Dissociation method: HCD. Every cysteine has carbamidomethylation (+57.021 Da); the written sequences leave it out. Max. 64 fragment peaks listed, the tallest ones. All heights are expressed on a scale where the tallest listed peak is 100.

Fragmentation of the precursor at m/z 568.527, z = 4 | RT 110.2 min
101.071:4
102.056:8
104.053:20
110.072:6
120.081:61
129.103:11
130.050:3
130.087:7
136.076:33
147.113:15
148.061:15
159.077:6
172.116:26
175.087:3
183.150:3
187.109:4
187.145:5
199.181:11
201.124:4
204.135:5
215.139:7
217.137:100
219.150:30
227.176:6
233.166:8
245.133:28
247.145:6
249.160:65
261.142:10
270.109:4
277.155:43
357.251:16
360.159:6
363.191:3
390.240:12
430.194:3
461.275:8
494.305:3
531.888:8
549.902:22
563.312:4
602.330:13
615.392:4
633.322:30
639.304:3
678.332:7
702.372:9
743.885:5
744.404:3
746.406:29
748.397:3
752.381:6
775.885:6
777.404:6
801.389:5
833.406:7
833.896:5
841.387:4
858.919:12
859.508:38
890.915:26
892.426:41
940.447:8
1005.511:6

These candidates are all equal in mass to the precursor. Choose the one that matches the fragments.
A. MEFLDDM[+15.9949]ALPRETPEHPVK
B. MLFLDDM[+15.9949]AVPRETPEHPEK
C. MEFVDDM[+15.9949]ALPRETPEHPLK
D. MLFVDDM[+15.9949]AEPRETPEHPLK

Choice D, MLFVDDM[+15.9949]AEPRETPEHPLK. Matched b and y ions: 1 for A, 5 for B, 4 for C and 10 for D.

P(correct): 99%
Fragment assignments: 147.113 is y1 | 357.251 is y3 | 494.305 is y4 | 602.330 is y10++ | 702.372 is y12++ | 775.885 is y13++ | 833.406 is y14++ | 890.915 is y15++ | 940.447 is y16++ | 245.133 is b2 | 129.103 is y1-H2O | 130.087 is y1-NH3 | 743.885 is y13-CH4SO++ | 858.919 is y15-CH4SO++ | 217.137 is a2 | 102.056 is imm. E | 104.053 is imm. M | 110.072 is imm. H | 120.081 is imm. F